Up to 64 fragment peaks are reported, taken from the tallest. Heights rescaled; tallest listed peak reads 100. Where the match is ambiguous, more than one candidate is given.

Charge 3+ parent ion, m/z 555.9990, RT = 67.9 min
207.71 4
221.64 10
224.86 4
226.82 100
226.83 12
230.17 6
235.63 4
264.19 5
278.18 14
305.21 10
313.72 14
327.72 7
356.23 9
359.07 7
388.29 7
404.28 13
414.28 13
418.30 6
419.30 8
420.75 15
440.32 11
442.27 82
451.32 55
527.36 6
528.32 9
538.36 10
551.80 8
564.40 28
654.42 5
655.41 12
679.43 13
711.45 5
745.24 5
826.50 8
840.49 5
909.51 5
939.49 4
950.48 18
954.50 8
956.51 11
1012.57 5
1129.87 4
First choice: [TMTpro]-HLVGEFDLK[TMTpro], probability 0.99
Modifications: a TMTpro tag on the N-terminus and a TMTpro tag on K9 | Molecular formula: C65[13C]14H126N14[15N]4O20 | Theoretical neutral mass: 1664.9747 Da | Intensity explained: 51% | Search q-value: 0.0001 | From protein: UDP-N-acetylmuramate--L-alanine ligase (murC, P61676) | Organism: Bdellovibrio bacteriovorus
Peak labels:
221.64,b1^2
278.18,b2^2
305.21,tag ion
327.72,b3^2
356.23,b4^2
414.28,a1
420.75,b5^2
442.27,b1
451.32,y1
527.36,a2
551.80,b7^2
564.40,y2
654.42,b3
679.43,y3
711.45,b4
826.50,y4
840.49,b5
1012.57,y6

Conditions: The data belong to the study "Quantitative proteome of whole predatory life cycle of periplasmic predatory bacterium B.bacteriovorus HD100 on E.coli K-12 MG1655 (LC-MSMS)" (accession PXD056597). Organism of origin: Bdellovibrio bacteriovorus HD100. Enzyme: trypsin. Tandem mass spectra were obtained on Orbitrap Fusion Lumos.